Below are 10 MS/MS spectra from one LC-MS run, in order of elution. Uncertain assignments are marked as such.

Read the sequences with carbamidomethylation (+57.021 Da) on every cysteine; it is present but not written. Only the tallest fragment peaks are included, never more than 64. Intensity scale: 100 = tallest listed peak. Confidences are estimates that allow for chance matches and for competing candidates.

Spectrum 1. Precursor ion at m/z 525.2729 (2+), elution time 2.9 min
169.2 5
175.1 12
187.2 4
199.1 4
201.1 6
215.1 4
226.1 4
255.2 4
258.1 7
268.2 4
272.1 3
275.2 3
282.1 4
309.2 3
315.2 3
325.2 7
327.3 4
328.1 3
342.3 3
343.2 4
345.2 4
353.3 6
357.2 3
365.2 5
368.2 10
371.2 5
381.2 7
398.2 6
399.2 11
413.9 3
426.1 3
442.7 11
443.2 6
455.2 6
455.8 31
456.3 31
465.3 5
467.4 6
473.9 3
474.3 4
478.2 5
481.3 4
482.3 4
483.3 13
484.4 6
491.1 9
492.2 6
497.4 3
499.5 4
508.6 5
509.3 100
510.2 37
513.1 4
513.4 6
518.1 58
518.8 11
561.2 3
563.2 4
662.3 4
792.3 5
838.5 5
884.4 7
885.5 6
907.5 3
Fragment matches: no assignments
Putative IDs: unassigned

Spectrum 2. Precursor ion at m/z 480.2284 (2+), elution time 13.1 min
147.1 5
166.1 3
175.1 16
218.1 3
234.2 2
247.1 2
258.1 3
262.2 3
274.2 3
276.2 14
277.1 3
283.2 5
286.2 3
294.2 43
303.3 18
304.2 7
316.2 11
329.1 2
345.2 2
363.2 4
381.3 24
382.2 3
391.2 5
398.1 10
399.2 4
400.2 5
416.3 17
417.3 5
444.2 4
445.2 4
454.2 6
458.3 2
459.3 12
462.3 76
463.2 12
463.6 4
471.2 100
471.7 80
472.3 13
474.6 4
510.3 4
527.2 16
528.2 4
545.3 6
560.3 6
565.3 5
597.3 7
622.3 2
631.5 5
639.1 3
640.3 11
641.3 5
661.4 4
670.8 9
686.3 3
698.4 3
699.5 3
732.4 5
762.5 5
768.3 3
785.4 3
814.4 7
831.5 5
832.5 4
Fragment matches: no assignments
Putative IDs: not identified

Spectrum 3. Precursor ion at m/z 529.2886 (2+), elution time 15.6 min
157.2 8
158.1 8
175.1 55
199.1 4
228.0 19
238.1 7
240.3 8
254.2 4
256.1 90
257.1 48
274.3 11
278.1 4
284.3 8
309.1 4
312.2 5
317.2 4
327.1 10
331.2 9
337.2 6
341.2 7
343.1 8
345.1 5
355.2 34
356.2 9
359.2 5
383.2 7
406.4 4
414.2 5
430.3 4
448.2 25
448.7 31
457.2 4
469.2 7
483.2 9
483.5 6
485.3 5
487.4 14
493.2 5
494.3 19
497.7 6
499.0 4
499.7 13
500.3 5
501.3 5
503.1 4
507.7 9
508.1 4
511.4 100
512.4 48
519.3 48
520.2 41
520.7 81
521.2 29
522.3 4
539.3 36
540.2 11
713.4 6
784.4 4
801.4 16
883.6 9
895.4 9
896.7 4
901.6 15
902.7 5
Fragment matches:
175.1,y1+
274.3,y2+
519.3,y5+
901.6,y9+
254.2,b2+
539.3,b5+
784.4,b8+
883.6,b9+
157.2,y1-H2O+
158.1,y1-NH3+
256.1,y2-H2O+
414.2,y4-H2O+
501.3,y5-H2O+
406.4,b4-H2O+
520.7,precursor-H2O++
540.2,b5+ isotope
902.7,y9+ isotope
Putative IDs: {"RPAVDSASVR": "moderate"}

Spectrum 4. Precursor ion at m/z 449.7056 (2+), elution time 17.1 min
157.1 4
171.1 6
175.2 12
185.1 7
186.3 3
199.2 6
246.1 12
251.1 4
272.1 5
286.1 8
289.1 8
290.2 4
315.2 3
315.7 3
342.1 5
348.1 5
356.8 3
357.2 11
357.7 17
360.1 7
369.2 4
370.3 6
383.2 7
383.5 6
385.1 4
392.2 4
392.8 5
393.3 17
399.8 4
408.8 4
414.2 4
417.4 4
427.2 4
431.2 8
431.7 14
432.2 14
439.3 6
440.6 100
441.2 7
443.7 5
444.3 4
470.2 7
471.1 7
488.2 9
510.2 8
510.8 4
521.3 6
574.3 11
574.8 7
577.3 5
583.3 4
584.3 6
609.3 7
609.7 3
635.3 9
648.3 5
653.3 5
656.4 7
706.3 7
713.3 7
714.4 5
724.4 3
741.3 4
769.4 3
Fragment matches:
175.2,y1+
246.1,y2+
393.3,y3+
521.3,y4+
769.4,y6+
653.3,b5+
724.4,b6+
157.1,y1-H2O+
488.2,b4-H2O+
635.3,b5-H2O+
706.3,b6-H2O+
440.6,precursor-H2O++
Putative IDs: {"ETM(+15.99)QFAR": "moderate"}

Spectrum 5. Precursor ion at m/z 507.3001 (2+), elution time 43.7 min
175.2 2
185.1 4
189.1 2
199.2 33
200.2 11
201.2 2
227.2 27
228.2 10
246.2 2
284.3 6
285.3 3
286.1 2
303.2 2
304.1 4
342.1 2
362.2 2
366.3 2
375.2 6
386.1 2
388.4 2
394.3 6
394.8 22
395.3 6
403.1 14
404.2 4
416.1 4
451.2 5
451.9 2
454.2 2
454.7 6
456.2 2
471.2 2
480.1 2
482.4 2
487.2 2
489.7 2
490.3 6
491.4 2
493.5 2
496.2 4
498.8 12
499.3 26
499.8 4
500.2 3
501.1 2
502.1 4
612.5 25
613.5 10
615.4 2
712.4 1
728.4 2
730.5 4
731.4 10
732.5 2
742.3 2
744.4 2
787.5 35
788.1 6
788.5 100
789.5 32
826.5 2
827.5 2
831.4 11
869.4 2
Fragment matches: no assignments
Putative IDs: unidentified

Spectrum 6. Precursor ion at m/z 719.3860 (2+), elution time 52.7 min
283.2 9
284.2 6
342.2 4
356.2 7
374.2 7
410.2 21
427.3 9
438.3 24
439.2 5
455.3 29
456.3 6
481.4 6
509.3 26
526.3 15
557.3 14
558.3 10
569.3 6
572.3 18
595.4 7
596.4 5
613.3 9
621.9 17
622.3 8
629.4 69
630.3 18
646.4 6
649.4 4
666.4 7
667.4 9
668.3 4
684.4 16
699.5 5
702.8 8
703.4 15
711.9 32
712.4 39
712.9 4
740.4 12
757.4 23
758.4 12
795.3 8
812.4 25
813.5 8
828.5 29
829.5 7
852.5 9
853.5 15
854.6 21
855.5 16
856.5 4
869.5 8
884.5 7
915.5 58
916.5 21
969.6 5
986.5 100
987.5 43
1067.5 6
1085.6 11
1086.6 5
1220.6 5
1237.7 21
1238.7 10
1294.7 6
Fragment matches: no assignments
Putative IDs: not identified

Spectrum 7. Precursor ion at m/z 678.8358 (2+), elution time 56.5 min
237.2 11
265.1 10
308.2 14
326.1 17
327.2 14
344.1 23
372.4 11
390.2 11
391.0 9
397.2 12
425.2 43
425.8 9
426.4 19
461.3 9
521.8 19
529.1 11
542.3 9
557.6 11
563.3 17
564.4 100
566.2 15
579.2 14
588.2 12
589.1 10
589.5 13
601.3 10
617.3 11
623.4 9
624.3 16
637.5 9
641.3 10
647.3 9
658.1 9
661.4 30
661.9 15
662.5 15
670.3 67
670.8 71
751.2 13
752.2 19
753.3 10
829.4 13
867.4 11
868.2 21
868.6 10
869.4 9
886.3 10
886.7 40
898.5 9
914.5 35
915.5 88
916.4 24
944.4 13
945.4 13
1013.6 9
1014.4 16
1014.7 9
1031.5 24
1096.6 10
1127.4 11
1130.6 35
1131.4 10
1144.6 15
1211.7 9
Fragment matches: no assignments
Putative IDs: no peptide assigned

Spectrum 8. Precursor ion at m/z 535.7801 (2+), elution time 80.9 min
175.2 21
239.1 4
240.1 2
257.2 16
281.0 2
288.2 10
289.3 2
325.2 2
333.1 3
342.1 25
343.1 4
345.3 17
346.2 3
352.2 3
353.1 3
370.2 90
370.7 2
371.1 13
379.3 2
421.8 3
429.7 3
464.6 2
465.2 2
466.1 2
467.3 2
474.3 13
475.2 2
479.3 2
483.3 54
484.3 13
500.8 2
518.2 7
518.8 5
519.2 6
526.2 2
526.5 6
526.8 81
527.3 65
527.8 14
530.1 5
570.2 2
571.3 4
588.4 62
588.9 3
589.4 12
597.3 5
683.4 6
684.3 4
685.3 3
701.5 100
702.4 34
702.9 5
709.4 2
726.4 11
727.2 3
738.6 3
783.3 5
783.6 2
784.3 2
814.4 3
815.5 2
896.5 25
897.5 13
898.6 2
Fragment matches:
175.2,y1+
288.2,y2+
345.3,y3+
474.3,y4+
352.2,y7++
597.3,b7+
726.4,b8+
783.3,b9+
896.5,b10+
709.4,b8-NH3+
526.8,precursor-H2O++
475.2,y4+ isotope
897.5,b10+ isotope
Putative IDs: {"QPAAASAEGLR": "low"}

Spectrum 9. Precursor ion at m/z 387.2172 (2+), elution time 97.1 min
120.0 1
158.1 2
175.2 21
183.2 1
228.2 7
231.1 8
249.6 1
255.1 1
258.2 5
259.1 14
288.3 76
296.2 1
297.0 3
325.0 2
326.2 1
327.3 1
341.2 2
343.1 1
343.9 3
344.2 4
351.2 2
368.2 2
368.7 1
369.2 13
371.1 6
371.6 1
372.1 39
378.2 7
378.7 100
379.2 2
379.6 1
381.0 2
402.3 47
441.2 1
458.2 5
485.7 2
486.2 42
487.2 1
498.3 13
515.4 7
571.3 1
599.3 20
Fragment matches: no assignments
Putative IDs: no peptide assigned

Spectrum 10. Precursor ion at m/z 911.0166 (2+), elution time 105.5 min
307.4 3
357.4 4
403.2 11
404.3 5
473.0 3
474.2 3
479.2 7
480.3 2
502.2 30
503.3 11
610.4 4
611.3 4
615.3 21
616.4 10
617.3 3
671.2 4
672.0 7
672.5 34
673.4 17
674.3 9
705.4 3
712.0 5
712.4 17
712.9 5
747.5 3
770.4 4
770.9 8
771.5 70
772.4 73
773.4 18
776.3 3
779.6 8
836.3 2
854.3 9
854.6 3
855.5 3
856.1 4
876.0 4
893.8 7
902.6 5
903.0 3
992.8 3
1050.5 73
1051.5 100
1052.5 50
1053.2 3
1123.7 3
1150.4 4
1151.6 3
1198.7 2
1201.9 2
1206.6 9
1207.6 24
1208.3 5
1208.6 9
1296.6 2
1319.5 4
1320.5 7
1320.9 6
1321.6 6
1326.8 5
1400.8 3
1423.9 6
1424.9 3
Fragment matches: no assignments
Putative IDs: no reliable match

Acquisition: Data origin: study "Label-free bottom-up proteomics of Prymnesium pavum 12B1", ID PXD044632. The sample was taken from Prymnesium parvum. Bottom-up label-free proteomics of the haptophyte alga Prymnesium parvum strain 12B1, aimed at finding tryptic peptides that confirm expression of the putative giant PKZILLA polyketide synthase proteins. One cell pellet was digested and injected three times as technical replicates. Sample details: strain: 12B1; material: lyophilized cell pellet; extract: tryptic peptides (urea/SDS lysate). Protein cleavage by trypsin. Spectra were acquired by CID fragmentation; the instrument was Orbitrap Fusion. Expect fragment mass errors of up to 0.5 m/z.